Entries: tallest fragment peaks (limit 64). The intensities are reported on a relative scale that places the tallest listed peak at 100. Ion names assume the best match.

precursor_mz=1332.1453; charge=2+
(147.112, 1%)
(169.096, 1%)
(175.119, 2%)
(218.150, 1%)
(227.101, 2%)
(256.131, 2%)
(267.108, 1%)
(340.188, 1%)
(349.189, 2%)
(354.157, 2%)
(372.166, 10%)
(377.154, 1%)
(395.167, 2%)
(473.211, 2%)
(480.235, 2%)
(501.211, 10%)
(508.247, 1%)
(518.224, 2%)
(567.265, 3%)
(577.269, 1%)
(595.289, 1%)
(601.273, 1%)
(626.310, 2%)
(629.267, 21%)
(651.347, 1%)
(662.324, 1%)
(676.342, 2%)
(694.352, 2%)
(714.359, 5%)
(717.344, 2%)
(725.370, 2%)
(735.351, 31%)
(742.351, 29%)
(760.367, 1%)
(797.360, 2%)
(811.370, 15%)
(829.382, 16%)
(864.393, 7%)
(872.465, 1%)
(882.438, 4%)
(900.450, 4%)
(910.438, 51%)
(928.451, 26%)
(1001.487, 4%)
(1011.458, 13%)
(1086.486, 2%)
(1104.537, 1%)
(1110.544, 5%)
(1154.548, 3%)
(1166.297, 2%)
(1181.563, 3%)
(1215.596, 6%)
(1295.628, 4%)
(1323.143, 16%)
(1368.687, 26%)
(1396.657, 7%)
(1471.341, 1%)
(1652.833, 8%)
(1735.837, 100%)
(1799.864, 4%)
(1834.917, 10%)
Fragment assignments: 147.112 -> y1; 169.096 -> PA internal; 218.150 -> y2; 227.101 -> PE internal; 256.131 -> PAS internal; 267.108 -> HE internal; 340.188 -> PEI internal; 349.189 -> y3; 354.157 -> b3-H2O; 372.166 -> b3; 377.154 -> HEQ-H2O internal; 395.167 -> HEQ internal; 473.211 -> a4; 480.235 -> y4; 501.211 -> b4; 508.247 -> HEQL internal; 567.265 -> y5; 601.273 -> a5; 626.310 -> PEITNA internal; 629.267 -> b5; 714.359 -> a6; 717.344 -> y7-H2O; 735.351 -> y7; 742.351 -> b6; 811.370 -> b7-H2O; 829.382 -> b7; 864.393 -> y8; 900.450 -> b16^2; 910.438 -> b8-H2O; 928.451 -> b8; 1011.458 -> y9; 1110.544 -> y10; 1154.548 -> b10; 1181.563 -> y11; 1295.628 -> y12; 1323.143 -> prec-H2O^2; 1368.687 -> b12; 1396.657 -> y13; 1652.833 -> b15; 1735.837 -> y16; 1834.917 -> y17
Hits:
1. AYHEQLSVPEITNAVFEPASMMAK, very high
PTMs: none; Elemental formula: C118H183N29O37S2; Bond coverage: 19 of 23

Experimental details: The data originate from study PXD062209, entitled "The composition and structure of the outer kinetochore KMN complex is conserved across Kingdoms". The sample derives from Arabidopsis thaliana. Sample conditions: material: cell suspension culture; extract: GSrhino affinity purification, on-bead digest. Peptides were generated by digestion with trypsin. Run on Q Exactive.